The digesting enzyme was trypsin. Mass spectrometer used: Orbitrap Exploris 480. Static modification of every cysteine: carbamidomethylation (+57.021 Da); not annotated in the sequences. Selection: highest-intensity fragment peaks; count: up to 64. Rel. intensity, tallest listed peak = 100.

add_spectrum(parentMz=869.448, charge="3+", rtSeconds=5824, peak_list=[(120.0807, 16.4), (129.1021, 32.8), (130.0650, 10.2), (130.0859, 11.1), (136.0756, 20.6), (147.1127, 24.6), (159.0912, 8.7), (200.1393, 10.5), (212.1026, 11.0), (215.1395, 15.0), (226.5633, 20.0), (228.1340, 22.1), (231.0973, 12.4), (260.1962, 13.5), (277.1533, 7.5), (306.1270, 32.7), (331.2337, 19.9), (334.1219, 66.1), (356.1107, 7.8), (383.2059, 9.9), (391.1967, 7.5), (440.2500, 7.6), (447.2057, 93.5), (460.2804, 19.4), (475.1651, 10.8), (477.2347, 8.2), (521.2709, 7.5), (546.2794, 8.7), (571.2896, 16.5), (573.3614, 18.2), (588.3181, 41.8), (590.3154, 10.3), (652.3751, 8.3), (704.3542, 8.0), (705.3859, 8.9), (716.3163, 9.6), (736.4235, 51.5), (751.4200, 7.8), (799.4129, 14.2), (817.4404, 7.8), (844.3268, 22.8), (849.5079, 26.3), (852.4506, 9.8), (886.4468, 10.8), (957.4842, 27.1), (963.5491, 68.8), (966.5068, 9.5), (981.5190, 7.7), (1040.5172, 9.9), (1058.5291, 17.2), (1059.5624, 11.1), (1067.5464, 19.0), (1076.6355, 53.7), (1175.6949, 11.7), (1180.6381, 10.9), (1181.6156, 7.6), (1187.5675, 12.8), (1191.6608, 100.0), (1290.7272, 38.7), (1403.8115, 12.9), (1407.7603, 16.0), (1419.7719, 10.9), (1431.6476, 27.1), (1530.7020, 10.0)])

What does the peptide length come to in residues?
23 residues.

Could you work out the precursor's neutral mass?
2605.322 Da [(m/z − 1.00728) × 3].

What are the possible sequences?
KTINMPNSATEEDVLNIYLEALK
Probability correct: 0.99

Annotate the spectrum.
- 129.10: y(1)-H2O
- 130.09: y(1)-NH3
- 136.08: immonium Y
- 147.11: y(1)
- 200.14: internal IN-CO
- 212.10: internal PN
- 215.14: internal TI
- 228.13: internal IN
- 231.10: internal TE
- 260.20: y(2)
- 277.15: internal IY
- 331.23: y(3)
- 391.20: internal NIY
- 440.25: b(4)-NH3
- 460.28: y(4)
- 475.17: internal TEED
- 477.23: internal YLEA
- 571.29: b(5)-NH3
- 573.36: y(5)
- 588.32: b(5)
- 716.32: b(13) 2+
- 736.42: y(6)
- 799.41: b(7)
- 849.51: y(7)
- 852.45: y(15)-NH3 2+
- 886.45: b(8)
- 957.48: b(9)
- 963.55: y(8)
- 1040.52: b(10)-H2O
- 1058.53: b(10)
- 1076.64: y(9)
- 1175.69: y(10)
- 1187.57: b(11)
- 1290.73: y(11)
- 1419.77: y(12)
- 1431.65: b(13)
- 1530.70: b(14)

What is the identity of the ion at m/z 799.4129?
m/z: 799.4129 | Ion: b(7) | Description: the first 7 residues (KTINMPN), charge 1+

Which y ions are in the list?
y1, y2, y3, y4, y5, y6, y7, y8, y9, y10, y11 and y12.

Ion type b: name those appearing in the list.
b5, b7, b8, b9, b10, b11, b13 and b14.